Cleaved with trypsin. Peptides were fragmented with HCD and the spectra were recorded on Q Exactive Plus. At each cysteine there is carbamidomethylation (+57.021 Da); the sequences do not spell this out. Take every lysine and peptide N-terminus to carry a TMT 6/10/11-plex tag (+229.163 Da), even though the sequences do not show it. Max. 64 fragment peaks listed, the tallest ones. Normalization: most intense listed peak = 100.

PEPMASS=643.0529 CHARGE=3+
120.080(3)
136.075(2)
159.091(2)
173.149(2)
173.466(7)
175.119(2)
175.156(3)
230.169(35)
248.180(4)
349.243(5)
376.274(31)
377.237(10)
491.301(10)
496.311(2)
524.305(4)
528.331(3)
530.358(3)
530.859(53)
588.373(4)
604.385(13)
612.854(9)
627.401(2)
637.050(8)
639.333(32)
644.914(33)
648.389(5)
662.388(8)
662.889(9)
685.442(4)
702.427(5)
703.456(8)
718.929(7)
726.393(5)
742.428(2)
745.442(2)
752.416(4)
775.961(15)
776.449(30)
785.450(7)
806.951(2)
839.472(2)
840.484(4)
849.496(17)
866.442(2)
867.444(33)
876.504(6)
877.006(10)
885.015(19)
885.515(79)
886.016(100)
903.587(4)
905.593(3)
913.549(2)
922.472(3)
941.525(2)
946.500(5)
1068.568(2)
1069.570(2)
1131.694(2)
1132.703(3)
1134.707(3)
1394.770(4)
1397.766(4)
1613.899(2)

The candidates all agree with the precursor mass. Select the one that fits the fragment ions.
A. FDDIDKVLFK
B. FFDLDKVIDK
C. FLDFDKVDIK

Pick B, FFDLDKVIDK. The matched b and y ions number 5 for A, 18 for B and 12 for C.

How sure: 99%
What each peak is:
mz,ion
120.080,immonium F
230.169,intact tag
349.243,a1
376.274,y1
377.237,b1
491.301,y2
496.311,a2
524.305,b2
530.859,y5^2
588.373,y6^2
604.385,y3
612.854,b6^2
637.050,parent-H2O^3
639.333,b3
644.914,y7^2
662.388,b7^2
662.889,b7^2 iso1
685.442,y4-H2O
702.427,y8^2
703.456,y4
718.929,b8^2
752.416,b4
775.961,y9^2
776.449,b9^2
867.444,b5